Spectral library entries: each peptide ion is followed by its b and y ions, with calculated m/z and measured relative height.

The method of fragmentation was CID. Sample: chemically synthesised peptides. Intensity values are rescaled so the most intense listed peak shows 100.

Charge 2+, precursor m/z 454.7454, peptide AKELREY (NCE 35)
182.08 | 7 y(1);
200.14 | 19 b(2);
299.69 | 2 b(5)++;
311.12 | 5 y(2);
329.18 | 10 b(3);
355.18 | 7 y(5)++;
364.21 | 12 b(6)++;
419.23 | 21 y(6)++;
442.27 | 7 b(4);
467.22 | 9 y(3);
580.31 | 29 y(4);
598.37 | 4 b(5);
709.35 | 100 y(5);
727.41 | 4 b(6)

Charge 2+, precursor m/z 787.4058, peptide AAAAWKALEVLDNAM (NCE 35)
335.14 | 2 y(3);
450.17 | 10 y(4);
471.24 | 5 b(5);
563.25 | 18 y(5);
599.33 | 4 b(6);
620.34 | 2 b(12)++;
645.33 | 3 y(11)++;
662.32 | 17 y(6);
670.37 | 5 b(7);
677.36 | 10 b(13)++;
712.88 | 100 b(14)++;
904.44 | 2 y(8);
912.49 | 26 b(9);
975.48 | 4 y(9);
1011.56 | 36 b(10);
1103.58 | 3 y(10);
1124.65 | 37 b(11);
1239.67 | 7 b(12);
1289.66 | 2 y(11);
1353.72 | 2 b(13)

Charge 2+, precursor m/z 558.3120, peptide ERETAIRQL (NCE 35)
260.16 | 1 y(2);
286.15 | 5 b(2);
415.19 | 7 b(3);
416.26 | 10 y(3);
428.74 | 26 b(7)++;
492.76 | 34 b(8)++;
493.79 | 100 y(8)++;
516.24 | 4 b(4);
529.35 | 9 y(4);
587.28 | 4 b(5);
600.38 | 7 y(5);
700.36 | 15 b(6);
701.43 | 16 y(6);
830.47 | 15 y(7);
856.46 | 3 b(7);
984.52 | 3 b(8)

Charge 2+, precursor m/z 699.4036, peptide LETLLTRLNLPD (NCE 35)
231.10 | 35 y(2);
243.13 | 1 b(2);
344.18 | 12 y(3);
457.27 | 3 b(4);
458.22 | 3 y(4);
527.82 | 6 y(9)++;
570.35 | 7 b(5);
571.31 | 9 y(5);
578.34 | 3 y(10)++;
584.36 | 17 b(10)++;
632.88 | 20 b(11)++;
642.86 | 5 y(11)++;
671.40 | 28 b(6);
727.41 | 6 y(6);
827.50 | 8 b(7);
828.46 | 14 y(7);
940.58 | 12 b(8);
941.54 | 11 y(8);
1054.63 | 21 y(9);
1155.67 | 2 y(10);
1167.71 | 100 b(10)

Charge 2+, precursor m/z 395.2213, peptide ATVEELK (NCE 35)
147.11 | 2 y(1);
173.09 | 26 b(2);
260.20 | 8 y(2);
272.16 | 1 b(3);
309.18 | 10 y(5)++;
359.70 | 6 y(6)++;
389.24 | 4 y(3);
518.28 | 26 y(4);
530.25 | 4 b(5);
617.35 | 100 y(5);
643.33 | 3 b(6);
718.40 | 3 y(6)

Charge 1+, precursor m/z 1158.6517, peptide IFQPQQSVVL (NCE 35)
389.22 | 3 b(3);
614.33 | 4 b(5);
742.39 | 13 b(6);
770.44 | 54 y(7);
829.42 | 8 b(7);
898.50 | 9 y(8);
928.49 | 100 b(8);
1027.56 | 98 b(9);
1045.57 | 2 y(9)

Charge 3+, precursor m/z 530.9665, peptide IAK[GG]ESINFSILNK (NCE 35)
185.13 | 18 b(2);
214.14 | 2 b(3)++;
244.17 | 3 y(4)++;
261.16 | 7 y(2);
278.66 | 1 b(4)++;
287.68 | 2 y(5)++;
361.22 | 11 y(6)++;
374.24 | 18 y(3);
378.72 | 14 b(6)++;
418.24 | 39 y(7)++;
427.27 | 18 b(3);
435.74 | 16 b(7)++;
474.78 | 12 y(8)++;
487.32 | 29 y(4);
509.27 | 37 b(8)++;
518.30 | 29 y(9)++;
552.79 | 5 b(9)++;
556.31 | 4 b(4);
574.36 | 53 y(5);
582.82 | 4 y(10)++;
609.33 | 6 b(10)++;
643.34 | 9 b(5);
665.87 | 10 b(11)++;
703.89 | 100 y(11)++;
721.42 | 36 y(6);
722.89 | 14 b(12)++;
739.40 | 37 y(12)++;
756.43 | 23 b(6);
835.47 | 30 y(7);
870.47 | 5 b(7);
948.55 | 4 y(8)